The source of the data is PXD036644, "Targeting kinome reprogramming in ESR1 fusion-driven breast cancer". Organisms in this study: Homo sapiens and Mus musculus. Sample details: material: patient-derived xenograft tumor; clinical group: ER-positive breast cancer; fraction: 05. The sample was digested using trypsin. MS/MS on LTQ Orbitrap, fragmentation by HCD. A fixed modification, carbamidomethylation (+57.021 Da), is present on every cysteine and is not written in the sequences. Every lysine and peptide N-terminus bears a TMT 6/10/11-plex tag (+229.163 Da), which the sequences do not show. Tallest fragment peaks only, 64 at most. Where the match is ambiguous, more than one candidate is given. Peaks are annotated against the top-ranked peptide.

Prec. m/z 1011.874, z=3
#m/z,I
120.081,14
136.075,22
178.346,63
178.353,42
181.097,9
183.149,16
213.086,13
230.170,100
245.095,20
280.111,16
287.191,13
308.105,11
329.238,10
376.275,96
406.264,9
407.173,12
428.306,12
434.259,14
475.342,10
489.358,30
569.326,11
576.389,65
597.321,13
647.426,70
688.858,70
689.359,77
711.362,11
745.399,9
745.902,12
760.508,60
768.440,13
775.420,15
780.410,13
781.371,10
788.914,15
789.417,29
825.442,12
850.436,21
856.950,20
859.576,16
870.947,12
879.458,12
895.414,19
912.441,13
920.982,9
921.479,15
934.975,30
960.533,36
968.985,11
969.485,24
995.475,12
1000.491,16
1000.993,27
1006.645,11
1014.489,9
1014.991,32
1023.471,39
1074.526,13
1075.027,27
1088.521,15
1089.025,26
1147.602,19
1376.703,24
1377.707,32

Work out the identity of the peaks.
376.275 = y1 | 489.358 = y2 | 576.389 = y3 | 647.426 = y4 | 760.508 = y5 | 859.576 = y6 | 1006.645 = y7 | 287.191 = b1 | 434.259 = b2 | 597.321 = b3 | 711.362 = b4 | 1376.703 = b10 | 688.858 = b10++ | 745.399 = b11++ | 788.914 = b12++ | 1014.489 = b15++ | 850.436 = b5-NH3 | 1147.602 = b8-NH3 | 406.264 = a2 | 569.326 = a3 | 213.086 = int PD | 280.111 = int CF-CO | 308.105 = int CF | 407.173 = int CFV | 120.081 = F immonium | 136.075 = Y immonium | 230.170 = whole tag | 689.359 = b10++ M+1 | 745.902 = b11++ M+1 | 1377.707 = b10 M+1

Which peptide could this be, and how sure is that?
GFYNRPLSPDLSYQCFVLASLK
P(correct): 99%
Other candidates: nothing close

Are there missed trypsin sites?
Count: 0.

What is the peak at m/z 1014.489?
You are looking at b15++ at m/z 1014.489, which corresponds to the first 15 residues (GFYNRPLSPDLSYQC), charge 2+.

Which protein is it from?
Receptor-type tyrosine-protein phosphatase F (PTPRF, P10586, Homo sapiens), residues 1208 to 1229 (other genes whose proteins hold it: 1).